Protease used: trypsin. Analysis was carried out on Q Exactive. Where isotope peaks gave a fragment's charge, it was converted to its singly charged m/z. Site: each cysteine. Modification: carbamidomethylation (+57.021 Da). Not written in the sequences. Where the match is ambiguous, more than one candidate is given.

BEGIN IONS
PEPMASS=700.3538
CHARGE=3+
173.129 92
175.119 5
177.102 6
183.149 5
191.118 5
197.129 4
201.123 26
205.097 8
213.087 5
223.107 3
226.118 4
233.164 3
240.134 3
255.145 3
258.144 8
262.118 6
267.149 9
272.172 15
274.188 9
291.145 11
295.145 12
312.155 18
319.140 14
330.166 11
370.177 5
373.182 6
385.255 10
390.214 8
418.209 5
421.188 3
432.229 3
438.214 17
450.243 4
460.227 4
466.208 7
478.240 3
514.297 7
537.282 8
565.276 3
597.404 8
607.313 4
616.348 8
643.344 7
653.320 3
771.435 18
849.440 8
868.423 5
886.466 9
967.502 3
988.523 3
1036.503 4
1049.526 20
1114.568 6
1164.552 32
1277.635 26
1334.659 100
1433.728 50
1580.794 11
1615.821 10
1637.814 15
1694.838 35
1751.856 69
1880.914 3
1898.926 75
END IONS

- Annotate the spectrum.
    173.129 a2+
  175.119 y1+
  177.102 FG-CO internal
  201.123 b2+
  205.097 FG internal
  240.134 KE-H2O internal
  255.145 y2-NH3+
  258.144 KE internal
  262.118 FGG internal
  272.172 y2+
  319.140 FGGG internal
  385.255 y3+
  514.297 y4+
  643.344 y5+
  771.435 y6+
  886.466 y7+
  1049.526 y8+
  1164.552 y9+
  1277.635 y10+
  1334.659 y11+
  1433.728 y12+
  1580.794 y13+
  1637.814 y14+
  1694.838 y15+
  1751.856 y16+
  1880.914 y17-H2O+
  1898.926 y17+

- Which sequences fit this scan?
  SIFGGGFVGLDYDKEEIPR (0.99)

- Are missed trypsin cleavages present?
  1 in total, after K14.

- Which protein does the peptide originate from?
  Mannosylglycerate hydrolase MGH1-like glycoside hydrolase domain-containing protein (NEMVEDRAFT_v1g208515, A7S8Q7), residues 554 to 572.